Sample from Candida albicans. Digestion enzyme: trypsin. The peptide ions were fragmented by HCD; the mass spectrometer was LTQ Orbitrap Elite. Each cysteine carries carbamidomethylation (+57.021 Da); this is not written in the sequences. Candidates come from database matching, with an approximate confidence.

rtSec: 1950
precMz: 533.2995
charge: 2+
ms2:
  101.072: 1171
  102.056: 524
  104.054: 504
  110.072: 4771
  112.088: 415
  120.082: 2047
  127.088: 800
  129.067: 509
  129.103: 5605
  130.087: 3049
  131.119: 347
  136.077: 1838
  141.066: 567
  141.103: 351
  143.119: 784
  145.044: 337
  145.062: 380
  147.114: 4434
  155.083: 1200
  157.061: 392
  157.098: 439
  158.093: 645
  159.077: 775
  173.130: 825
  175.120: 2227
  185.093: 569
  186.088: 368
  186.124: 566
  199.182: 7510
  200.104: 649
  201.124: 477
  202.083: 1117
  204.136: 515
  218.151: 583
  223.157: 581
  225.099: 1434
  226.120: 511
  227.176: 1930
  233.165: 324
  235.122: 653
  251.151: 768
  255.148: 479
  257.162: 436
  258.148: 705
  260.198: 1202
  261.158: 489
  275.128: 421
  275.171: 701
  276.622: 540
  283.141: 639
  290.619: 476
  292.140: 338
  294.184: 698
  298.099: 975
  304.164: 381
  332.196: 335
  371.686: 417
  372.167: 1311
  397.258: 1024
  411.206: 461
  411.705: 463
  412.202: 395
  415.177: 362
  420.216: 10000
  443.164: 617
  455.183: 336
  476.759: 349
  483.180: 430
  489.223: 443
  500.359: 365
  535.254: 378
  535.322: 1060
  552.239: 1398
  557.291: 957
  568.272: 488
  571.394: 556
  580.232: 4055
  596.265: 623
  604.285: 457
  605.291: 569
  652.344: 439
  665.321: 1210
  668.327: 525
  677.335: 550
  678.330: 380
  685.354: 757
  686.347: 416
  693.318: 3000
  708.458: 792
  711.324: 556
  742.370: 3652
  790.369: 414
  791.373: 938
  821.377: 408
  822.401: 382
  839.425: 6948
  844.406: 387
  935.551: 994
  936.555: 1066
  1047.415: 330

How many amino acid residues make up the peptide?
Number of residues: 9.

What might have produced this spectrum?
1. ILPGQCHIK [very high, 99%]

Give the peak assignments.
101.072 = Imm-Q | 110.072 = Imm-H | 127.088 = int(PG-CO) | 129.103 = y1-H2O+ | 130.087 = y1-NH3+ | 147.114 = y1+ | 155.083 = int(PG) | 158.093 = int(GQ-CO) | 186.088 = int(GQ) | 199.182 = a2+ | 223.157 = int(HI-CO) | 227.176 = b2+ | 251.151 = int(HI) | 260.198 = y2+ | 283.141 = int(PGQ) | 298.099 = int(CH) | 371.686 = y6++ | 397.258 = y3+ | 411.705 = y7-NH3++ | 420.216 = y7++ | 476.759 = y8++ | 483.180 = int(GQCH) | 557.291 = y4+ | 580.232 = int(PGQCH) | 668.327 = y5-NH3+ | 685.354 = y5+ | 693.318 = int(PGQCHI) | 742.370 = y6+ | 822.401 = y7-NH3+ | 839.425 = y7+

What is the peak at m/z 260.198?
For m/z 260.198, the assignment is y2+: the last 2 residues (IK), charge 1+.